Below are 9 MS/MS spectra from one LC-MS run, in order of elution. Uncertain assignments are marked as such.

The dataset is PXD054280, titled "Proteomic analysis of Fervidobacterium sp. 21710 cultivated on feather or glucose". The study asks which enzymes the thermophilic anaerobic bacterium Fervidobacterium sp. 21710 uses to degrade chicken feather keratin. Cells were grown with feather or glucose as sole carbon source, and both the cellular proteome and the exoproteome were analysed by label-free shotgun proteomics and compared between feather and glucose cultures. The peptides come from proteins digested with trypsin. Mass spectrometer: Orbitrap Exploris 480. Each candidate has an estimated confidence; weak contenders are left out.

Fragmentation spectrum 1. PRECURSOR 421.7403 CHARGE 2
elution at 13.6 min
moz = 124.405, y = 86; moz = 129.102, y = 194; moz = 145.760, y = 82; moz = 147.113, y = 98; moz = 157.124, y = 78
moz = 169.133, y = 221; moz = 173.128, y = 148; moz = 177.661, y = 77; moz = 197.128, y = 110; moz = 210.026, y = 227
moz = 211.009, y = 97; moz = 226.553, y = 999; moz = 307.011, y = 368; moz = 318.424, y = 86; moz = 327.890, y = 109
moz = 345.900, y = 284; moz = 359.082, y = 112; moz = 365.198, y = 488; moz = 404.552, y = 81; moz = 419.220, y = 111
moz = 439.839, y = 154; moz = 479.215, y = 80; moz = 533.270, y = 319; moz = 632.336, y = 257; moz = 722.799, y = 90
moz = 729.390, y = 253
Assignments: y1 +K (147.113), y4 +GQS (419.220), y5 +N (533.270), y6 +V (632.336), y7 +P (729.390), y7++ (365.198), y1-H2O (129.102)
Match: IPVNGQSK (fairly confident)

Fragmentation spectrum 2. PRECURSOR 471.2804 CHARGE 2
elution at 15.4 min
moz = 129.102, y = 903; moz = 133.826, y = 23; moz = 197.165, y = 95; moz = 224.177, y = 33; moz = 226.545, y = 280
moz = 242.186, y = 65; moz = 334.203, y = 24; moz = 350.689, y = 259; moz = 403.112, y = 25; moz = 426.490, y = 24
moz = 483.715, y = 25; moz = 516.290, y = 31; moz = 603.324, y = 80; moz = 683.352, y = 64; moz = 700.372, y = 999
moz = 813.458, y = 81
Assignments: y4 (516.290), y5 +S (603.324), y6 +P (700.372), y6++ (350.689), y7 +I (813.458), b2 +KI (242.186), y6-NH3 (683.352), b2-H2O (224.177)
Match: KIPSNNLR (fairly confident)

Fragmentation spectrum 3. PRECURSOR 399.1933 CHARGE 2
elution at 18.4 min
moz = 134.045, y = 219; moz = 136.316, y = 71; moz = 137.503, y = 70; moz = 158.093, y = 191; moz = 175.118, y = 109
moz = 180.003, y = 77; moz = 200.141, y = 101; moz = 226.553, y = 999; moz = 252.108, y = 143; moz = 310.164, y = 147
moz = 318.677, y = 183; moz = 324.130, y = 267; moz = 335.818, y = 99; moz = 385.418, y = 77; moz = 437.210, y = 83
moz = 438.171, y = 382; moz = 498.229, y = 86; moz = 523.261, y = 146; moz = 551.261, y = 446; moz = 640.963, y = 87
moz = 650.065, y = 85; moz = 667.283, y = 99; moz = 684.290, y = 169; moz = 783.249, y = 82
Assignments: no ion series assigned
Match: unknown

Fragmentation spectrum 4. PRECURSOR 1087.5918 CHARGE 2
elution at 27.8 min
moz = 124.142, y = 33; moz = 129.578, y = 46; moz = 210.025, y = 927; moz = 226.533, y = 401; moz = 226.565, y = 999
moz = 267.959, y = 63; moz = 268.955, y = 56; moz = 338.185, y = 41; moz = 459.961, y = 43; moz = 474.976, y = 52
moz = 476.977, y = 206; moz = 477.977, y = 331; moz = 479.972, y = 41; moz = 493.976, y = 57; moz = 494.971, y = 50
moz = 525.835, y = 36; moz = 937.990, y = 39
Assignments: no ion series assigned
Match: no peptide assigned

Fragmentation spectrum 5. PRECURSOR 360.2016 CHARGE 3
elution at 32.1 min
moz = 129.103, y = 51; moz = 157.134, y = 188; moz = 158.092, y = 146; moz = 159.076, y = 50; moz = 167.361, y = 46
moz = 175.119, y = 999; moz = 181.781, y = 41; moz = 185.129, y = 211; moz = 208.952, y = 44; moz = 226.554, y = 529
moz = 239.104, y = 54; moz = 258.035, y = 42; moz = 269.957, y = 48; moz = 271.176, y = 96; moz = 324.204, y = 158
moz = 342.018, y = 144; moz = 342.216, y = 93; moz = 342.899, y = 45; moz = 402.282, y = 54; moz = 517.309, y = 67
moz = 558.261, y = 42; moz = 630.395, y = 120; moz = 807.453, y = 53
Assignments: no ion series assigned
Match: unknown

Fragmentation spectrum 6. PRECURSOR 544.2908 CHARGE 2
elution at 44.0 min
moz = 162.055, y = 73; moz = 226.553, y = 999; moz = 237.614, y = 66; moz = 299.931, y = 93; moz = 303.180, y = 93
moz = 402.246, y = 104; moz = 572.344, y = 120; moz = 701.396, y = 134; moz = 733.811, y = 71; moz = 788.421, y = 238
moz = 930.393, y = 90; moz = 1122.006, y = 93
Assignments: y3 +NIR (402.246), y5 +IG (572.344), y6 +E (701.396)
Match: ASVEEIGNIR (fairly confident)

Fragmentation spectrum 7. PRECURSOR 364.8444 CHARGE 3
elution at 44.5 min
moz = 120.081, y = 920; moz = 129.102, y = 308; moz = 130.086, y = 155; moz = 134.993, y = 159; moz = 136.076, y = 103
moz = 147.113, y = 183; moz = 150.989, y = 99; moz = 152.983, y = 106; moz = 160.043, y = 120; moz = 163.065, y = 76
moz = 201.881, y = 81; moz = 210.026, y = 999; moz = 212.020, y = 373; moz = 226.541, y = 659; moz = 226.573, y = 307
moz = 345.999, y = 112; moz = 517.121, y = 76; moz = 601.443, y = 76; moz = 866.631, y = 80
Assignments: no ion series assigned
Match: not identified

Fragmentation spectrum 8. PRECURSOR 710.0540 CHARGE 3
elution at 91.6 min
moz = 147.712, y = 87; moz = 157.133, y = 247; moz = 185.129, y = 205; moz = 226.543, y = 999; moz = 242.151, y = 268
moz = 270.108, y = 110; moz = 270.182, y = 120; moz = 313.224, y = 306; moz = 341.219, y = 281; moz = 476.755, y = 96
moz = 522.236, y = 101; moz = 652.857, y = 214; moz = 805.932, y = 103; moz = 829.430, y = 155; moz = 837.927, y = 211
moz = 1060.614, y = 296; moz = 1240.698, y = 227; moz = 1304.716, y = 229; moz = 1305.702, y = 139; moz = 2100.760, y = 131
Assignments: y9 (1060.614), y11 +PM[Oxidation] (1304.716), y11++ (652.857), y15++ (837.927), b2 +AI (185.129), b3 +G (242.151), b4 +V (341.219), y15-CH4SO++ (805.932), a2 (157.133), a4 (313.224), internal PDG (270.108), internal IGV (270.182)
Match: AIGVLPDGTPM[Oxidation]PSIFEIAKR (fairly confident)

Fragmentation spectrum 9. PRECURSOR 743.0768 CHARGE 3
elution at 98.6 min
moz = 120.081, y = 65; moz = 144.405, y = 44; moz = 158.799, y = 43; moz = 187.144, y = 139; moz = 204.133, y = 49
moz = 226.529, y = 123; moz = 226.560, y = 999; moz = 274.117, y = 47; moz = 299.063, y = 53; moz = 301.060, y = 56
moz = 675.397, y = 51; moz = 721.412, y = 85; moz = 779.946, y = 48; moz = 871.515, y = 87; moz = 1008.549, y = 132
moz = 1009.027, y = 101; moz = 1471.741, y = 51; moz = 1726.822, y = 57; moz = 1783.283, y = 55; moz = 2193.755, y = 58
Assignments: no ion series assigned
Match: not identified